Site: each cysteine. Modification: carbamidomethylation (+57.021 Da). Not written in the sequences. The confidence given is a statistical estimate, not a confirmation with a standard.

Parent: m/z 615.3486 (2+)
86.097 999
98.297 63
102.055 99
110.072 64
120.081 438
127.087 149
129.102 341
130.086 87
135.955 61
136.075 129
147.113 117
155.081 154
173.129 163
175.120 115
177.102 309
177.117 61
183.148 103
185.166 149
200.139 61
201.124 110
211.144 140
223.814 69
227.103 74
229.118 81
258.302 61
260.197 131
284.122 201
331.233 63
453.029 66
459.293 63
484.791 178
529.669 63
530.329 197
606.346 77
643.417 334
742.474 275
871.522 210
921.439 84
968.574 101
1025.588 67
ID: GFGPEVIAQALK, 99%
PTMs: none
Formula: C57H92N14O16
Calculated mass: 1228.6816 Da
Mass error: +0.9 ppm
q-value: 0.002
Precursor neutral mass: 1228.683 Da
Peptide ends: one end was not made by the enzyme
Marked peaks: 86.097 = imm(L/I) | 120.081 = imm(F) | 129.102 = y1-H2O | 643.417 = y6 | 177.102 = a2 | 742.474 = y7 | 871.522 = y8 | 284.122 = internal GPE | 530.329 = y5 | 484.791 = y9^2+ | 155.081 = internal GP | 127.087 = internal GP-CO | 260.197 = y2 | 147.113 = y1 | 201.124 = internal EV-CO | 968.574 = y9 | 102.055 = imm(E) | 130.086 = y1-NH3 | 229.118 = internal EV | 606.346 = parent-H2O^2+ | 227.103 = internal PE | 1025.588 = y10 | 459.293 = y4 | 331.233 = y3

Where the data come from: Biological source: Arabidopsis thaliana. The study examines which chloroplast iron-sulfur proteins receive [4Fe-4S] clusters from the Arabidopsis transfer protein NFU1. Sample details: material: seedlings; time: 14 days; extract: anti-GFP co-immunoprecipitate. Digestion protease: trypsin. Source instrument: Q Exactive. Peaks come from MaxQuant's processed lists, in which most multiply charged fragments are given as 1+.